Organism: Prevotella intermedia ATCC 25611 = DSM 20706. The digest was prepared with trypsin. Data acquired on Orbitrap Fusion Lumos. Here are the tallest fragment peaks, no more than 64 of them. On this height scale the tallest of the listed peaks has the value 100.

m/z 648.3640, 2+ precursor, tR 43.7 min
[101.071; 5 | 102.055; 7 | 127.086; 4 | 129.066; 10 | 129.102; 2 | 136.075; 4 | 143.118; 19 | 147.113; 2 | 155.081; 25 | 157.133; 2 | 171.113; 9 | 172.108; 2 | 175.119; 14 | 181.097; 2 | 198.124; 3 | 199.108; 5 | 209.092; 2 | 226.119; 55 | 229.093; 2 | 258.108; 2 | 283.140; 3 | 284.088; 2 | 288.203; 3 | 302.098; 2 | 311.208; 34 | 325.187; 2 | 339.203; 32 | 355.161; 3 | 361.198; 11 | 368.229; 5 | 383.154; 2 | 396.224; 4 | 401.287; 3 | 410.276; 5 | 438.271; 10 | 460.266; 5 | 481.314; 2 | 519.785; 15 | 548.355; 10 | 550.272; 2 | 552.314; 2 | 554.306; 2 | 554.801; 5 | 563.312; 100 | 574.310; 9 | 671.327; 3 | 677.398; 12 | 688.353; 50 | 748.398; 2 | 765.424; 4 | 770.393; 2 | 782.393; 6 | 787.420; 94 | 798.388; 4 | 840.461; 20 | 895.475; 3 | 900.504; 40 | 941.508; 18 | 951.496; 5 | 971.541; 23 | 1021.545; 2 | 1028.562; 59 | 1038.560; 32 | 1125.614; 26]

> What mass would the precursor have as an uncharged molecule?
With 1.00728 as the proton mass, (m/z − 1.00728) × 2 = 1294.713 Da.

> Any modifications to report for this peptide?
Modifications to report: none.

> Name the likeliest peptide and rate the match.
#1 GIPGAIVNNVWR | 99%

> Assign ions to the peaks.
- 127.086: internal-PG-CO
- 143.118: a(2)
- 155.081: internal-PG
- 171.113: b(2)
- 175.119: y(1)
- 226.119: internal-PGA
- 229.093: internal-NN
- 325.187: b(4)
- 339.203: internal-IPGA
- 361.198: y(2)
- 368.229: a(5)
- 396.224: b(5)
- 438.271: internal-PGAIV
- 460.266: y(3)
- 552.314: internal-PGAIVN
- 554.801: y(10)-NH3^2+
- 563.312: y(10)^2+
- 574.310: y(4)
- 671.327: y(5)-NH3
- 688.353: y(5)
- 770.393: y(6)-NH3
- 787.420: y(6)
- 900.504: y(7)
- 971.541: y(8)
- 1028.562: y(9)
- 1125.614: y(10)
Probable co-eluting peptide: GAEPTYEFILR, charge 2, m/z 648.33; its peaks: b(2) 129.066, b(3) 258.108, y(2) 288.203, b(4) 355.161, y(3) 401.287, y(4) 548.355, y(5) 677.398, y(6) 840.461, y(7) 941.508, y(8) 1038.560